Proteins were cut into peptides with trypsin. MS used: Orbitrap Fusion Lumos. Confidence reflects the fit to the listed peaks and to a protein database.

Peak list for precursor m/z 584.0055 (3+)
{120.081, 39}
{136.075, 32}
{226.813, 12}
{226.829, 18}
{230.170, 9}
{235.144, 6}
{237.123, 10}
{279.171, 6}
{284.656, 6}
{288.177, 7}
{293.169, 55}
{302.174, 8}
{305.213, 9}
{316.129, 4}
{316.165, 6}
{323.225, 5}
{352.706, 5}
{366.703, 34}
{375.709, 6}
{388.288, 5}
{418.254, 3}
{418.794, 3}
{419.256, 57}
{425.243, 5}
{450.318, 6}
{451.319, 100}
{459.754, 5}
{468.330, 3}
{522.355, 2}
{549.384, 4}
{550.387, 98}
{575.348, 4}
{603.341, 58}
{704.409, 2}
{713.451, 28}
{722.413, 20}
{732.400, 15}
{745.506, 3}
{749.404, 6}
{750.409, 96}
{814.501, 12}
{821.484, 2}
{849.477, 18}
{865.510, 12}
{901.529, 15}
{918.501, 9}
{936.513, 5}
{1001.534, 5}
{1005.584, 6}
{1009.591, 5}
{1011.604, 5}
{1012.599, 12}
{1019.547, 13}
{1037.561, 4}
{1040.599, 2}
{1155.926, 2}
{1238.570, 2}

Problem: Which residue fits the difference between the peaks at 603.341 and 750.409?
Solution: The spacing comes out at 147.068. That corresponds to phenylalanine (F), residue mass 147.068.

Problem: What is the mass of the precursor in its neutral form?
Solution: Neutral mass = 3 × (m/z − 1.00728) = 1748.995 Da.

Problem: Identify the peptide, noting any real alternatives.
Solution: (+304.21)-NPSFVSTYVK(+304.21), probability 99%

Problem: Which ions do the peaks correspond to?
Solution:
ion	m/z
immonium F	120.081
immonium Y	136.075
whole tag	305.213
b1+	419.256
y1+	451.319
y2+	550.387
a3+	575.348
b3+	603.341
y3+	713.451
a4+	722.413
b4-H2O+	732.400
b4+	750.409
y4+	814.501
a5+	821.484
b5+	849.477
y5+	901.529
b6-H2O+	918.501
b6+	936.513
b7-H2O+	1019.547
b7+	1037.561

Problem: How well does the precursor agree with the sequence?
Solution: m/z calculated: 584.0059. Resulting error: -0.7 ppm.

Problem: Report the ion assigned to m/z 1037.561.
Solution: That peak, m/z 1037.561, is b7+: the first 7 residues (NPSFVST), charge 1+.

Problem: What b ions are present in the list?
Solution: b1, b3, b4, b5, b6 and b7.